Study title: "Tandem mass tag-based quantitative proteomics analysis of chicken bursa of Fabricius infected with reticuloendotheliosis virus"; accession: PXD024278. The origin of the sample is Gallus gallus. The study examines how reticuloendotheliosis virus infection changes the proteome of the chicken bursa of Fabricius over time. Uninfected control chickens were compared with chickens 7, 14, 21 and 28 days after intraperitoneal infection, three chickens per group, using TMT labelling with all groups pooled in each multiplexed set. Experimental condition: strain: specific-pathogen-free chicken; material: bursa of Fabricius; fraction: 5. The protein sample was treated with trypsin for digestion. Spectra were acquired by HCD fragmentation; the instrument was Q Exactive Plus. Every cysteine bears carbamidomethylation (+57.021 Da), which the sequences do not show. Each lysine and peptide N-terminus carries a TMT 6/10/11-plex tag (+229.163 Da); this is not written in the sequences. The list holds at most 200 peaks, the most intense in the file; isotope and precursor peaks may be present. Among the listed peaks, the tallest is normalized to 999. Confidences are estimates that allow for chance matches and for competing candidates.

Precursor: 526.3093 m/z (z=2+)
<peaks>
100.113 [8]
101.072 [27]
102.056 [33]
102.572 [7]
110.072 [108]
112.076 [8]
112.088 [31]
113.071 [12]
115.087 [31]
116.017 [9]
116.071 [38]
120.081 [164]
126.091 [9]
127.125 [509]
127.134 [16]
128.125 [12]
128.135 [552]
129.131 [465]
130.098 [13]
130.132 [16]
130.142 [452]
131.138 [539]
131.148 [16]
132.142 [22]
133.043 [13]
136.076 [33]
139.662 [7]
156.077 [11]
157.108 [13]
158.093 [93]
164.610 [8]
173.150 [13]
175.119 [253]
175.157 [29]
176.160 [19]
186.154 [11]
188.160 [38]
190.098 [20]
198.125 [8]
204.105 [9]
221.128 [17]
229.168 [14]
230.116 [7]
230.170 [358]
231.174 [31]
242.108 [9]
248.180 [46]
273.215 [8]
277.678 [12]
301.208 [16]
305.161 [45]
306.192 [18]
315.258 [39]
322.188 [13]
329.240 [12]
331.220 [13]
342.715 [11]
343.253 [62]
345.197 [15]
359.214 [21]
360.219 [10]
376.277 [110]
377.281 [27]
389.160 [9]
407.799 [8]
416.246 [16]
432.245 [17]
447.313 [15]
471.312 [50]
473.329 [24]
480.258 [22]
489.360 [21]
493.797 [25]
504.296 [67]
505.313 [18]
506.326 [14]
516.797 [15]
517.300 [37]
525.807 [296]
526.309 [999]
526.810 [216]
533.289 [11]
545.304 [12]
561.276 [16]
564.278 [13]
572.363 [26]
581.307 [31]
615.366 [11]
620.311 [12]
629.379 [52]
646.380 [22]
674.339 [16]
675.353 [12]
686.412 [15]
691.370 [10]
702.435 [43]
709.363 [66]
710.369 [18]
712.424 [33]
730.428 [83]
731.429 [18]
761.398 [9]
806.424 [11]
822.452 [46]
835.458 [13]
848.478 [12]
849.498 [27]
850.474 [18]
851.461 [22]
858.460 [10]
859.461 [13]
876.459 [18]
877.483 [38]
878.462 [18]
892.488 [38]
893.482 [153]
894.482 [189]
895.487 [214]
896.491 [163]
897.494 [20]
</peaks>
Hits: {"LQTGTFR": "99%"}
Modifications: only the fixed ones
Theoretical neutral mass: 1050.6025 Da
Mass error: +1.5 ppm
Bond coverage: 6 of 6
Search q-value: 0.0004
Protein: Synaptojanin-2 (SYNJ2, A0A8V0XJN9)
Protein's organism: Gallus gallus
Measured neutral mass: 1050.604 Da
Residues whose order the peaks leave open: none
Fragment annotation: 175.119 y1; 322.188 y2; 480.258 y4; 581.307 y5; 709.363 y6; 343.253 b1; 471.312 b2; 572.363 b3; 629.379 b4; 730.428 b5; 157.108 y1-H2O; 158.093 y1-NH3; 305.161 y2-NH3; 564.278 y5-NH3; 712.424 b5-H2O; 315.258 a1; 702.435 a5; 517.300 precursor-H2O^2; 526.309 precursor^2; 101.072 imm. Q; 112.088 imm. R-NH3; 120.081 imm. F; 230.170 tag ion; 127.125 tag reporter; 127.134 tag reporter; 128.125 tag reporter; 128.135 tag reporter; 129.131 tag reporter; 130.132 tag reporter; 130.142 tag reporter; 131.138 tag reporter; 131.148 tag reporter; 132.142 tag reporter iso1; 231.174 tag ion iso1; 526.810 precursor^2 iso1; 710.369 y6 iso1; 731.429 b5 iso1